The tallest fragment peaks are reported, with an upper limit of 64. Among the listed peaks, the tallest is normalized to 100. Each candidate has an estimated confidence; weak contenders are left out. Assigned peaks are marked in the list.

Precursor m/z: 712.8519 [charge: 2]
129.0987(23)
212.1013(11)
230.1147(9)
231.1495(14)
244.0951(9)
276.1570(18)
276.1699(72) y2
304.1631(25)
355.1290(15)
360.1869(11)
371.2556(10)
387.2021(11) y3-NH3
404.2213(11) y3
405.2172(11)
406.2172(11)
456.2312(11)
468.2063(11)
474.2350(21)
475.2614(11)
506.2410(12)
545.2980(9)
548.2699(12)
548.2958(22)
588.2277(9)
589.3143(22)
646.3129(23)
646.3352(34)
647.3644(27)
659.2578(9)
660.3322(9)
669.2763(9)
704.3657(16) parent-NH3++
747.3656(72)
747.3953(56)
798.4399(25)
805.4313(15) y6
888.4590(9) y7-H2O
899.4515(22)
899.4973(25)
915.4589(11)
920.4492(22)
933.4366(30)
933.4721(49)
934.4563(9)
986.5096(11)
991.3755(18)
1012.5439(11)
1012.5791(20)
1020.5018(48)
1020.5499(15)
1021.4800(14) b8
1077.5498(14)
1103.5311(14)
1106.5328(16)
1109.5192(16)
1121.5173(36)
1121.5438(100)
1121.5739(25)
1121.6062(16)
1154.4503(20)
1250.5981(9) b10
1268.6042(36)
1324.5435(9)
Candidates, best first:
  QFQDTC[Carbamidomethyl]KIQTR: strong
Mods: carbamidomethylation on C6; Formula: C59H97N19O20S; Theoretical neutral mass: 1423.6878 Da; Explained intensity: 12%; From protein: Serine/threonine-protein kinase TAO1 (TAOK1, Q7L7X3); Residues: 725-735; Observed mass: 1423.689 Da

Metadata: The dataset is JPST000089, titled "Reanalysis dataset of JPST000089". Sample origin: Homo sapiens. Peptides were identified with three search engines combined by a search-engine-independent score at 1% false discovery rate. Runs appear to be repeated analyses of one cell line without experimental groups. Experimental condition: strain: TIG-120; material: dermal fibroblast cells. Digestion protease: trypsin. Mass spectrometer used: TripleTOF 5600.